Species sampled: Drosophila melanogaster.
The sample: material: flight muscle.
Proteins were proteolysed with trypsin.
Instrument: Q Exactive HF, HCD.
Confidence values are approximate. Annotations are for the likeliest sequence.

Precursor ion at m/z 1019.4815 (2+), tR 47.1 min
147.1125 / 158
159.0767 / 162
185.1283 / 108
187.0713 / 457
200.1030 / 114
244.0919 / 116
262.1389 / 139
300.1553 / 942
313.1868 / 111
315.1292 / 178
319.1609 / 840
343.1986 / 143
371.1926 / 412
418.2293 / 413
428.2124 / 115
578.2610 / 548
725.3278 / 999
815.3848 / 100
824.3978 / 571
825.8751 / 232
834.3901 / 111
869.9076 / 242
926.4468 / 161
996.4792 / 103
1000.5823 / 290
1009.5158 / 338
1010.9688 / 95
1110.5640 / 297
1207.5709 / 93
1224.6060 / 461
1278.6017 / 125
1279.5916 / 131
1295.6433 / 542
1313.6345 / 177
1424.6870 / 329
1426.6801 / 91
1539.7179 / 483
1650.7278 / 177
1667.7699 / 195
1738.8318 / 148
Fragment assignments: 147.1125 y1 | 262.1389 y2 | 319.1609 y3 | 418.2293 y4 | 578.2610 y5 | 725.3278 y6 | 824.3978 y7 | 1009.5158 y8 | 1110.5640 y9 | 1224.6060 y10 | 1295.6433 y11 | 1424.6870 y12 | 1539.7179 y13 | 1667.7699 y14 | 834.3901 y14²⁺ | 869.9076 y15²⁺ | 926.4468 y16²⁺ | 187.0713 b2 | 300.1553 b3 | 371.1926 b4 | 1313.6345 b12 | 1207.5709 y10-NH3 | 825.8751 y14-NH3²⁺ | 159.0767 a2 | 343.1986 a4 | 1010.9688 prec-NH3²⁺ | 185.1283 int. LA | 200.1030 int. AQ | 244.0919 int. QD | 313.1868 int. LAQ | 315.1292 int. AQD | 428.2124 int. LAQD
First choice: GELAQDEANTK[Carbamidomethyl]VFC[Carbamidomethyl]VGDK
Confidence: good, 90%
Close rivals: none close
Modifications: carbamidomethylation on K11 and carbamidomethylation on C14
Elemental formula: C85H136N24O32S
Theoretical neutral mass: 2036.9473 Da
Error: +0.6 ppm
Protein: ATP synthase subunit gamma, mitochondrial (ATPsyngamma, O01666)
Location: 118-135
Neutral mass: 2036.948 Da